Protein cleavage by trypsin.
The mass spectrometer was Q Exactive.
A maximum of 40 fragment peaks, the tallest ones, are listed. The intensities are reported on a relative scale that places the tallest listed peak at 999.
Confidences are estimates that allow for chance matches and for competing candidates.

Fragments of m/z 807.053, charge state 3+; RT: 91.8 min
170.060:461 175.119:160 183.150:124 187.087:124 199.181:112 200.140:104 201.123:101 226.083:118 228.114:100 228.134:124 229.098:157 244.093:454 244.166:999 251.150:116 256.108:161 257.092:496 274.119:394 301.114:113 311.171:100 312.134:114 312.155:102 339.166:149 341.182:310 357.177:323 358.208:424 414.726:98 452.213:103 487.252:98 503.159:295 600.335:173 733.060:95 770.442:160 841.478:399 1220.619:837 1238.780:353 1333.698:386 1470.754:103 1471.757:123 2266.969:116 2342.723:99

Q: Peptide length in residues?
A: Number of residues: 21.

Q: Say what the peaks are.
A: 244.166 [y2 +PK], 358.208 [y3 +N], 487.252 [y4 +E], 600.335 [y5 +L], 770.442 [y7 +GI], 841.478 [y8 +A], 1220.619 [y11 +SYE], 1333.698 [y12 +I], 1470.754 [y13 +H], 274.119 [b2 +WS], 341.182 [y3-NH3], 256.108 [b2-H2O], 200.140 [NL-CO internal], 201.123 [IS internal], 226.083 [EN-H2O internal], 228.134 [NL internal], 244.093 [EN internal], 251.150 [HI internal], 301.114 [DAN internal], 339.166 [LEN-H2O internal], 357.177 [LEN internal], 1471.757 [y13 isotope]

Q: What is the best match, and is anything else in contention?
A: {"WSMDANLMHISYEAGILENPK": "secure, 99%"}